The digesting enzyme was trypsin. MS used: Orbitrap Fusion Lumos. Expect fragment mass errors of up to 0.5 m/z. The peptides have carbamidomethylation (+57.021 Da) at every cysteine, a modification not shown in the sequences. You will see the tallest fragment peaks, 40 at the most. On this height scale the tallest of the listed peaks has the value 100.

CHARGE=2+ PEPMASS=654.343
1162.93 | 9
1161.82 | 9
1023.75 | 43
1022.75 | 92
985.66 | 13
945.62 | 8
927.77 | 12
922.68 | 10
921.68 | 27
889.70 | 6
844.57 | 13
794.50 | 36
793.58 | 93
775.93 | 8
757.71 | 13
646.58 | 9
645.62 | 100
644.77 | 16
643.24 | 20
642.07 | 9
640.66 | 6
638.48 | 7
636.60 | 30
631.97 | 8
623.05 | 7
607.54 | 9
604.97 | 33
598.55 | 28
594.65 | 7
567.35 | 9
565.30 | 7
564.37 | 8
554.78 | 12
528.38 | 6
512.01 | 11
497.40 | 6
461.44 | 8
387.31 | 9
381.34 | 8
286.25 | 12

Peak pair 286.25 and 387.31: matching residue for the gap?
The two peaks differ by 101.06; this matches threonine (T), residue mass 101.05.

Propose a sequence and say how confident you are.
VWTKPWESFK
Estimated probability: 0.99

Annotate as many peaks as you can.
381.34,y3
793.58,y6
921.68,y7
461.44,y7^2
1022.75,y8
512.01,y8^2
604.97,y9^2
286.25,b2
387.31,b3
927.77,b7
1161.82,b9
497.40,b4-H2O
594.65,b5-H2O
645.62,precursor-H2O^2
794.50,y6 M+1
922.68,y7 M+1
1023.75,y8 M+1
1162.93,b9 M+1

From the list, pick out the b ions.
b2, b3, b7 and b9.

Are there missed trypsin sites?
It has none.

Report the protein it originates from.
Cysteine proteinase inhibitor (SELMODRAFT_418098, D8S4N5), residues 77 to 86 (other genes whose proteins hold it: 1).